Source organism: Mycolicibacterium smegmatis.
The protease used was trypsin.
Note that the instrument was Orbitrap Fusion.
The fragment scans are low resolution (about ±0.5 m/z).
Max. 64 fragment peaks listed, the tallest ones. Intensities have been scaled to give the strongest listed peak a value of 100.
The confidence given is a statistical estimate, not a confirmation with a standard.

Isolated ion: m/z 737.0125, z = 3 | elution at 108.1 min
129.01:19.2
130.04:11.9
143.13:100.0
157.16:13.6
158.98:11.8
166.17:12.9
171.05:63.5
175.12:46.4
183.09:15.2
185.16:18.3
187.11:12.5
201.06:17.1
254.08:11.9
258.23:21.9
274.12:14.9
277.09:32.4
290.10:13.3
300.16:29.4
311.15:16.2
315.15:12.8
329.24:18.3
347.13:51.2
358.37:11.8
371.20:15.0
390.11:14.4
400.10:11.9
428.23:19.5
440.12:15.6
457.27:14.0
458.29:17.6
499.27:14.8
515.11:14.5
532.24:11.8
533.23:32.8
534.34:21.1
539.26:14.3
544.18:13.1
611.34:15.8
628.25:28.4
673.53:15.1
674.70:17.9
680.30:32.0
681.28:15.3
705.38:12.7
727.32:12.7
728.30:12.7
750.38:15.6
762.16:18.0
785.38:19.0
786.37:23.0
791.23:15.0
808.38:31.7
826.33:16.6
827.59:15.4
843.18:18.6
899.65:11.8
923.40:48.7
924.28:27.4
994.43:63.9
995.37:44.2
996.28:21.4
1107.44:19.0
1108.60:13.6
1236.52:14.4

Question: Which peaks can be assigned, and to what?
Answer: 175.12 is y1+ +R, 290.10 is y2+ +D, 347.13 is y3+ +G, 533.23 is y4+ +W, 680.30 is y5+ +F, 808.38 is y6+ +Q, 923.40 is y7+ +D, 994.43 is y8+ +A, 1107.44 is y9+ +L, 1236.52 is y10+ +E, 171.05 is b2+ +AV, 300.16 is b3+ +E, 371.20 is b4+ +A, 428.23 is b5+ +G, 499.27 is b6+ +A, 628.25 is b7+ +E, 727.32 is b8+ +V, 826.33 is b9+ +V, 143.13 is a2+, 158.98 is W immonium, 681.28 is y5+ 13C, 924.28 is y7+ 13C, 995.37 is y8+ 13C, 1108.60 is y9+ 13C

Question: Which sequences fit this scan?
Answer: AVEAGAEVVM[+15.9949]ELADQFWGDR
Confidence: 99%
Not ruled out: -

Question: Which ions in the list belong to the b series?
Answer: b2, b3, b4, b5, b6, b7, b8 and b9.

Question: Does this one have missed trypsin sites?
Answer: Count: 0.